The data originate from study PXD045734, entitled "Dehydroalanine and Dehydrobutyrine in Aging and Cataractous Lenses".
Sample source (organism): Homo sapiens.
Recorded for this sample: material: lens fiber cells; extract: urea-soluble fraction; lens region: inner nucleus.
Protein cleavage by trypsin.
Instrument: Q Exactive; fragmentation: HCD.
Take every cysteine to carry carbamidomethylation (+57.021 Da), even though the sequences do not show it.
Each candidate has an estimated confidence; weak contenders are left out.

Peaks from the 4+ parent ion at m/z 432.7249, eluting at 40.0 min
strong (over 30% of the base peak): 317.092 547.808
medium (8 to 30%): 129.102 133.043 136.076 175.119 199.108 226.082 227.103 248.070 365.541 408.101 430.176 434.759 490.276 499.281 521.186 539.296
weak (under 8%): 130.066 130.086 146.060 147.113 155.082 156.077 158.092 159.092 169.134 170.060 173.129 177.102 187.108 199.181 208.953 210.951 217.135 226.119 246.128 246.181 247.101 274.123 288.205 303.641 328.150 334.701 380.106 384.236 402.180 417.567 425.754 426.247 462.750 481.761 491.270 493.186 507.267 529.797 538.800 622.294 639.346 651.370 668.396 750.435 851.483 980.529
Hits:
  SCCLIPQ[+0.9840]TVSHRLR (99%)
Modifications: deamidation on Q7
Formula: C71H122N24O22S2
Error: +5.7 ppm
Intensity explained: 65%
Cleavages seen: 10 of 13
Source protein: Gamma-crystallin C (CRYGC, P07315)
Taxon: Homo sapiens
Precursor neutral mass: 1726.870 Da
Order not fixed by the main ion series: S1-C2, S10-R12
Identified fragments:
  133.043 immonium C(cam)
  158.092 y_1-NH3
  175.119 y_1
  187.108 int. VS
  199.108 int. PQ[+0.9840]-CO
  227.103 int. PQ[+0.9840]
  246.128 int. CL-CO
  248.070 b_2
  274.123 int. CL
  288.205 y_2
  328.150 int. PQ[+0.9840]T
  334.701 y_5++
  365.541 y_9+++
  380.106 a_3
  384.236 y_6++
  408.101 b_3
  425.754 y_7-H2O++
  426.247 y_7-NH3++
  434.759 y_7++
  490.276 y_8-H2O++
  499.281 y_8++
  521.186 b_4
  538.800 y_9-H2O++
  539.296 y_9-NH3++
  547.808 y_9++
  651.370 y_5-NH3
  668.396 y_5
  750.435 y_6-NH3
  851.483 y_7-NH3
  980.529 y_8-NH3